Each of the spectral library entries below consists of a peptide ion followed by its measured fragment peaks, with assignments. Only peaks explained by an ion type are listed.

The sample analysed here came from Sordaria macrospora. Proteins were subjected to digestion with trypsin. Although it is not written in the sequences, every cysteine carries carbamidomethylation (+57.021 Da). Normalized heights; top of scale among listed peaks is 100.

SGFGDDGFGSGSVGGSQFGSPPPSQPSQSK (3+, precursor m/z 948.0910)
198.087	2	int(SQ-H2O)
205.097	2	int(GF)
216.098	2	int(SQ)
234.145	3	y2
264.135	1	a3
292.129	3	b3
295.140	1	int(PSQ-H2O)
313.152	2	int(PSQ)
410.202	2	int(PPSQ)
464.177	3	b5
507.257	7	int(PPPSQ)
528.275	1	y5-H2O
546.288	33	y5
561.191	3	b6-H2O
579.203	2	b6
618.219	4	b7-H2O
657.317	3	y6-NH3
674.337	2	y6
755.295	1	a8
761.372	3	y7
765.287	5	b8-H2O
783.288	5	b8
822.302	1	b9-H2O
858.430	31	y8
909.335	2	b10-H2O
927.349	1	b10
937.483	2	y9-H2O
955.485	65	y9
966.356	1	b11-H2O
1052.535	100	y10
1071.387	1	b12
1139.562	7	y11
1152.459	6	b13-H2O
1170.469	4	b13
1178.567	4	y12-H2O
1196.589	18	y12
1209.469	1	b14-H2O
1227.478	1	b14
1353.544	1	b16-H2O
1481.585	1	b17-H2O
1482.578	2	b17-NH3
1499.601	2	b17
1772.706	1	b20-H2O
Match probability: 0.99

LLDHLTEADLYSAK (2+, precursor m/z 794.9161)
129.102	15	y1-H2O
130.087	11	y1-NH3
136.075	18	Imm-Y
147.113	19	y1
199.181	12	a2
200.140	3	y2-H2O
218.150	16	y2
223.155	5	int(HL-CO)
225.098	9	int(DH-CO)
227.175	5	b2
251.150	11	int(HL)
253.093	22	int(DH)
305.182	31	y3
342.202	3	b3
366.178	18	int(LDH)
451.267	27	a4
468.246	19	y4
479.260	36	b4
504.757	6	b9 2+
564.350	19	a5
581.329	23	y5
592.346	30	b5
615.315	5	y11-H2O 2+
624.316	23	y11 2+
672.826	4	y12-H2O 2+
675.389	3	b6-H2O
681.830	13	y12 2+
696.355	9	y6
738.370	8	y13 2+
767.395	17	y7
785.909	16	p-H2O 2+
804.427	4	b7-H2O
822.435	8	b7
893.466	8	b8
896.436	18	y8
979.470	5	y9-H2O
990.484	4	b9-H2O
997.484	100	y9
1008.501	46	b9
1092.555	5	y10-H2O
1093.584	5	a10
1103.568	5	b10-H2O
1110.567	55	y10
1121.581	28	b10
1247.634	8	y11
1284.644	10	b11
1353.663	6	b12-H2O
1362.651	12	y12
1371.675	2	b12
Match probability: 0.99

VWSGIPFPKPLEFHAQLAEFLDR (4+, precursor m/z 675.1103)
217.133	23	int(PF-CO)
226.155	27	int(PK)
245.128	17	int(PF)
258.161	28	a2
274.119	2	int(WS)
285.135	4	int(FH)
286.155	19	b2
313.129	6	int(WSG-H2O)
331.140	6	int(WSG)
340.186	2	int(PLE)
550.299	7	y4
565.330	2	int(PKPLE)
600.307	3	y10 2+
637.672	2	y16 3+
638.008	5	y16 3+ 13C
679.336	5	y5
695.346	1	int(PLEFHA)
712.396	4	int(PKPLEF)
750.377	18	y6
804.755	4	y21 3+
863.459	20	y7
974.490	3	y8-NH3
991.523	14	y8
1029.528	2	y17 2+
1062.551	38	y9
1199.600	7	y10
1346.674	15	y11
1475.714	2	y12
1685.872	83	y14
1813.952	7	y15
1911.023	82	y16
2155.128	100	y18
Match probability: 0.99

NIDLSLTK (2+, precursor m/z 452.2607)
74.061	2	Imm-T
84.081	6	Imm-K-NH3
86.097	52	Imm-L/I
87.056	8	a1
88.040	26	Imm-D
129.102	12	y1-H2O
130.086	5	y1-NH3
147.113	12	y1
173.128	2	int(LS-CO)
183.112	19	int(LS-H2O)
200.139	100	a2
201.123	10	int(LS)
211.107	2	b2-NH3
215.139	2	int(LT)
228.134	11	b2
229.117	7	int(ID)
230.149	5	y2-H2O
248.160	22	y2
298.140	9	int(DLS-H2O)
302.171	2	int(SLT)
316.149	9	int(DLS)
326.131	2	b3-NH3
343.159	2	b3
361.243	8	y3
430.261	2	y4-H2O
439.213	2	b4-NH3
448.275	18	y4
561.358	17	y5
658.374	5	y6-H2O
676.387	52	y6
Match probability: 0.99